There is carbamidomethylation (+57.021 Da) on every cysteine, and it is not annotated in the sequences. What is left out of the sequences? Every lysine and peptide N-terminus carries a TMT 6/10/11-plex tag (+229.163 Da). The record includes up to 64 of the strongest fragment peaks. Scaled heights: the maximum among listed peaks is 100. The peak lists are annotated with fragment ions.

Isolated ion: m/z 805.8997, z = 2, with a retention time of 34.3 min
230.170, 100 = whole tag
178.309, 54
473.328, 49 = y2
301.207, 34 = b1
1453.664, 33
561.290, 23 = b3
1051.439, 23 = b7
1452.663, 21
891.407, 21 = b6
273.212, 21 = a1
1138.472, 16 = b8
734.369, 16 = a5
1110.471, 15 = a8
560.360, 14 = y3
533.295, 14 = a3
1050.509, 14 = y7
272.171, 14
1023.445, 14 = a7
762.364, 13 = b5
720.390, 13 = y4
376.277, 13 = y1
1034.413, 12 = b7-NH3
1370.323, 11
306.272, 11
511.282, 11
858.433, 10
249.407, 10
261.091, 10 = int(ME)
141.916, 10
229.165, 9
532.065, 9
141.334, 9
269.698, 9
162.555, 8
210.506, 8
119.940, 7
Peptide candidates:
* AMENSECSPK: 0.99
Modified residues: only the fixed ones
Elemental formula: C60[13C]8H113N15[15N]2O23S2
Calculated mass: 1609.7846 Da
Mass error: +0.2 ppm
Intensity explained: 64%
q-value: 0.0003
Protein's organism: Mus musculus
Precursor neutral mass: 1609.785 Da

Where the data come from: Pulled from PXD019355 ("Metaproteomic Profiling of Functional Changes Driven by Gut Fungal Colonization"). The sample derives from Mus musculus. Recorded for this sample: material: jejunal tissue. Digestion was done with trypsin. These are HCD spectra acquired on Orbitrap Fusion Lumos.